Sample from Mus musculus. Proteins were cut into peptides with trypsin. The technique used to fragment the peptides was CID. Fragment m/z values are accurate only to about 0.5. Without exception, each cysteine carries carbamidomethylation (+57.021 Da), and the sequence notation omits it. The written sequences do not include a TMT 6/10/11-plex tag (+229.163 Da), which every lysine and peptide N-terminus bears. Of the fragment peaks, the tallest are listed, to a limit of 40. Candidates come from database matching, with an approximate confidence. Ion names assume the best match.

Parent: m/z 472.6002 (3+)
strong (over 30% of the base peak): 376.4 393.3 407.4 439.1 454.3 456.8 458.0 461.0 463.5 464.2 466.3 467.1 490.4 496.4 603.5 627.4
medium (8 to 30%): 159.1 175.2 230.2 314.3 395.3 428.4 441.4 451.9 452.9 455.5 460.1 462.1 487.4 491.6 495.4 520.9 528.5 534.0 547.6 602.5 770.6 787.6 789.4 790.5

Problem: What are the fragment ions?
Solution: 376.4 [y(1) +K] | 490.4 [y(2) +N] | 603.5 [y(3) +L] | 789.4 [y(4) +W] | 395.3 [y(4)++] | 461.0 [y(5)++ +M] | 496.4 [b(2) +EH] | 627.4 [b(3) +M] | 314.3 [b(3)++] | 407.4 [b(4)++ +W] | 464.2 [b(5)++ +L] | 520.9 [b(6)++ +N] | 467.1 [prec-H2O+++] | 159.1 [imm W] | 491.6 [y(2) isotope]

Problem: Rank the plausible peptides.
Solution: EHMWLNK, probability 95%

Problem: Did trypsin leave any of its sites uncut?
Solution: No missed cleavages.